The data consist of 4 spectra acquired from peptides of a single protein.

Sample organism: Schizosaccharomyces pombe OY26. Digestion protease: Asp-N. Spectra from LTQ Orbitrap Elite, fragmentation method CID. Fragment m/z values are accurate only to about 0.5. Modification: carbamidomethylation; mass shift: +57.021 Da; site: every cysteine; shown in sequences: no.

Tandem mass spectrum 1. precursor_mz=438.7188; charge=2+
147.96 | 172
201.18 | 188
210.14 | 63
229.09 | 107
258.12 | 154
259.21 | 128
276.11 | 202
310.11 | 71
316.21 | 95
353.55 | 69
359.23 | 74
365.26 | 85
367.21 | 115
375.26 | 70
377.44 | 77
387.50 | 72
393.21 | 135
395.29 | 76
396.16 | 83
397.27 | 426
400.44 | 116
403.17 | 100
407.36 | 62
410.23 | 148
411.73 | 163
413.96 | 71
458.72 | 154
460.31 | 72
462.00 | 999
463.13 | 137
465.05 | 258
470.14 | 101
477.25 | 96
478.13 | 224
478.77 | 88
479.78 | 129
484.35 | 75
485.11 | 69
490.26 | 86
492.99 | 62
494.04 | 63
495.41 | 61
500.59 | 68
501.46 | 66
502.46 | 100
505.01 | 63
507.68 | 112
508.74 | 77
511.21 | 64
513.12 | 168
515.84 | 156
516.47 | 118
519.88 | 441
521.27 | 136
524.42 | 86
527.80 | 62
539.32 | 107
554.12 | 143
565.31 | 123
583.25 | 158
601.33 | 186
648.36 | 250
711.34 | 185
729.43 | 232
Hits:
1. DLSVSVQE (prob. 99%)
Assigned peaks: y(1) 147.96, a(2) 201.18, b(2) 229.09, y(2)-H2O 258.12, y(2) 276.11, b(3) 316.21, y(3) 375.26, b(4)-H2O 397.27, y(4) 462.00, y(4) isotope 463.13, b(5)-H2O 484.35, b(6)-H2O 583.25, b(6) 601.33, y(6) 648.36, b(7)-H2O 711.34, b(7) 729.43

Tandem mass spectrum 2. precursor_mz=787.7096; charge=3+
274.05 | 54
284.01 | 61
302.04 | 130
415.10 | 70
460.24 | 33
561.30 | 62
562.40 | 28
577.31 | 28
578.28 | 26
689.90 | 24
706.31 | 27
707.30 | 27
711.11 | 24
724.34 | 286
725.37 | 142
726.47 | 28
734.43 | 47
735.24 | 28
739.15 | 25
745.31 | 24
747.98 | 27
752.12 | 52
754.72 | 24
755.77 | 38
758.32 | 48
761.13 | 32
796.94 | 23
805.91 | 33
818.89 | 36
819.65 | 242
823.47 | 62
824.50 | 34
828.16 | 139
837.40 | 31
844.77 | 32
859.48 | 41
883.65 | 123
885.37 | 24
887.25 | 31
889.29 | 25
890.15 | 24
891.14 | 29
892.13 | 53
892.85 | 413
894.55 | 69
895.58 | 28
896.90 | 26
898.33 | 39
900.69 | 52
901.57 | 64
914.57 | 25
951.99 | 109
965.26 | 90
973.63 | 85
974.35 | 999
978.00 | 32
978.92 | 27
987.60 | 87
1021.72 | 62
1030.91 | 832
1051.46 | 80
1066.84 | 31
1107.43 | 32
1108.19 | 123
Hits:
1. DWLYEEGEDTTKAVYTAKLE (prob. 99%)
Assigned peaks: a(2) 274.05, b(2) 302.04, b(3) 415.10, y(4) 460.24, y(5) 561.30, y(6)-H2O 706.31, y(6) 724.34, y(6) isotope 725.37, b(12)^2 734.43, b(14)^2 or y(15)-NH3^2 819.65, y(7) 823.47, y(7) isotope 824.50, y(15)^2 828.16, y(16)-H2O^2 883.65, y(16)^2 892.85, y(8) 894.55, y(8) isotope 895.58, y(17)-H2O^2 or y(17)-NH3^2 965.26, y(17)^2 974.35, y(18)^2 1030.91, b(18)^2 1051.46

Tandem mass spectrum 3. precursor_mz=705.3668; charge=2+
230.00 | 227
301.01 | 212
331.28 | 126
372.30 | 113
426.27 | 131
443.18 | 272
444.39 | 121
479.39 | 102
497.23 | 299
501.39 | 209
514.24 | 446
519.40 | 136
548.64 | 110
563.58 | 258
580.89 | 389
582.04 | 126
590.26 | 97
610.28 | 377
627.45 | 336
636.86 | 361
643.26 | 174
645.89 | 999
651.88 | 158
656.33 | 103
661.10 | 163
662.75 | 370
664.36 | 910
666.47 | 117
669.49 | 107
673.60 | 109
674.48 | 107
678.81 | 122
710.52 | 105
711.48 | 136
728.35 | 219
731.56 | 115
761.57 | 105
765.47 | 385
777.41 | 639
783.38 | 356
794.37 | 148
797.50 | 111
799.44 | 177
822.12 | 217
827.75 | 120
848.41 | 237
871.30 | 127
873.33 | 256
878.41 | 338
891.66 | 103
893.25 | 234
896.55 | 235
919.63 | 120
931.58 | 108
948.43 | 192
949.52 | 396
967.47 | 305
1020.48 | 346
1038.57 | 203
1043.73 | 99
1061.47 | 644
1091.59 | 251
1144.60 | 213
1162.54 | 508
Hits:
1. DNAAAALTYGITKT (prob. 99%)
Assigned peaks: b(2) 230.00, b(3) 301.01, b(5) 443.18, b(6)-NH3 497.23, b(6) 514.24, y(5) 519.40, b(7)-NH3 610.28, b(13)^2 645.89, y(6)-H2O 664.36, b(8) 728.35, y(7) 783.38, b(9)-H2O 873.33, y(8) 896.55, b(10) 948.43, y(9) 967.47, y(10) 1038.57, b(11) 1061.47, y(11)-H2O 1091.59, b(12)-H2O 1144.60, b(12) 1162.54

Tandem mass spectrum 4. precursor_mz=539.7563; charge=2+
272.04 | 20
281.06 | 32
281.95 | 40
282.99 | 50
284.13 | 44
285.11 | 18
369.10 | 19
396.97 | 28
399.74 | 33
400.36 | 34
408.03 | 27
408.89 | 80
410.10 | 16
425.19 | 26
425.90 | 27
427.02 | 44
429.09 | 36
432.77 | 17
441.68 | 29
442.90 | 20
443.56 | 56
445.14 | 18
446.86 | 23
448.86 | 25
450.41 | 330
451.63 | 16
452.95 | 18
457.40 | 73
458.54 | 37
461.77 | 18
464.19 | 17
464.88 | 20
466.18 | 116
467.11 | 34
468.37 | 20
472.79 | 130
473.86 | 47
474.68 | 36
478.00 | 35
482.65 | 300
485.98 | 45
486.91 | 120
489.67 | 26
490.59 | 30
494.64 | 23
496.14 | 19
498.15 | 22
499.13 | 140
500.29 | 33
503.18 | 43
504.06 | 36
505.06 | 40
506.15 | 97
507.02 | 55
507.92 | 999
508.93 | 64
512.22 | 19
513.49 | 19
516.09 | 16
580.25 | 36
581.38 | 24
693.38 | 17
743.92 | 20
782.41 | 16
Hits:
1. DRNLGSRNM[+15.9949] (prob. 99%)
Assigned peaks: b(2) 272.04, y(8)^2 482.65, b(4) 499.13, b(4) isotope 500.29, y(4)-NH3 506.15, y(5) 580.25

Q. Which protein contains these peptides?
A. Heat shock protein homolog pss1 (pss1, O59838).

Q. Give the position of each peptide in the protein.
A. DNAAAALTYGITKT (177-190), DRNLGSRNM (231-239), DLSVSVQE (541-548), DWLYEEGEDTTKAVYTAKLE (619-638).

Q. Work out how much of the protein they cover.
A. covered=51; length=720 residues; coverage=7%